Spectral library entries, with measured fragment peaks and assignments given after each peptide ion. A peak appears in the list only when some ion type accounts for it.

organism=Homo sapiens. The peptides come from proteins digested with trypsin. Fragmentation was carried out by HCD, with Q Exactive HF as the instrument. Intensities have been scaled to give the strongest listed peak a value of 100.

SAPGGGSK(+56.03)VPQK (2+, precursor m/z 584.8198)
```text
> (505.786 100.0%) (y10^2)
> (372.225 46.3%) (y3)
> (913.511 29.3%) (y9)
> (856.485 13.1%) (y8)
> (155.082 10.9%) (internal PG)
> (226.118 8.1%) (internal PQ)
> (131.082 7.2%) (a2)
> (84.082 6.3%) (imm K-17)
> (540.280 5.8%) (internal PGGGSK(+56.03))
> (1010.561 5.4%) (y10)
> (147.113 5.2%) (y1)
> (212.104 4.9%) (internal PGG)
> (129.103 4.4%) (y1-18)
> (799.467 3.8%) (y7)
> (159.077 3.6%) (b2)
> (471.294 3.5%) (y4)
> (496.781 3.3%) (y10-18^2)
> (269.127 2.8%) (internal PGGG)
> (356.158 2.5%) (internal PGGGS)
> (742.448 2.3%) (y6)
> (127.087 2.1%) (internal PG-28)
> (497.276 1.9%) (y10-17^2)
> (354.215 1.8%) (y3-18)
> (655.418 1.7%) (y5)
> (275.171 1.7%) (y2)
> (130.088 1.2%) (y1-17)
```
Certainty: 0.90

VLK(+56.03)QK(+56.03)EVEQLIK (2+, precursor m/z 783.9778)
```text
> (1042.614 100.0%) (y8)
> (397.283 75.8%) (b3)
> (1170.679 73.8%) (y9)
> (858.489 62.4%) (y7)
> (185.165 59.3%) (a2)
> (313.187 58.2%) (internal K(+56.03)Q)
> (677.908 42.3%) (y10^2)
> (147.113 42.1%) (y1)
> (1354.793 42.1%) (y10)
> (1153.649 38.3%) (y9-17)
> (630.386 36.2%) (y5)
> (729.450 31.4%) (y6)
> (260.197 27.7%) (y2)
> (501.341 27.4%) (y4)
> (298.213 23.3%) (internal LK(+56.03))
> (129.102 22.3%) (y1-18)
> (130.087 19.3%) (y1-17)
> (373.281 17.5%) (y3)
> (497.310 16.0%) (internal K(+56.03)QK(+56.03))
> (213.160 14.4%) (b2)
> (1152.656 13.9%) (y9-18)
> (525.340 12.8%) (b4)
> (470.264 11.7%) (internal VEQL)
> (937.564 10.4%) (b7)
> (838.501 10.3%) (b6)
> (426.272 10.3%) (internal LK(+56.03)Q)
> (258.109 9.7%) (internal EQ)
> (371.191 8.8%) (internal EQL)
> (413.240 8.0%) (internal K(+56.03)EV)
> (626.354 7.9%) (internal K(+56.03)QK(+56.03)E)
```
Certainty: 0.90

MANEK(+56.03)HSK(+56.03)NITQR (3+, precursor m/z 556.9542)
```text
> (769.409 100.0%) (y12^2)
> (733.889 76.0%) (y11^2)
> (175.090 74.3%) (a2)
> (902.508 72.0%) (y7)
> (1039.564 59.4%) (y8)
> (175.119 54.1%) (y1)
> (404.225 37.0%) (y3)
> (612.349 37.0%) (y9^2)
> (520.286 35.6%) (y8^2)
> (667.868 32.1%) (y10-18^2)
> (631.357 31.6%) (y5)
> (203.085 27.9%) (b2)
> (725.382 26.7%) (y11-17^2)
> (760.903 26.4%) (y12-17^2)
> (815.476 24.3%) (y6)
> (517.312 17.5%) (y4)
> (668.358 16.1%) (y10-17^2)
> (676.868 15.0%) (y10^2)
> (428.214 13.6%) (internal NEK(+56.03))
> (760.399 10.5%) (y12-18^2)
> (303.177 10.4%) (y2)
> (603.341 8.8%) (y9-18^2)
> (511.277 8.4%) (y8-18^2)
```
Certainty: 0.90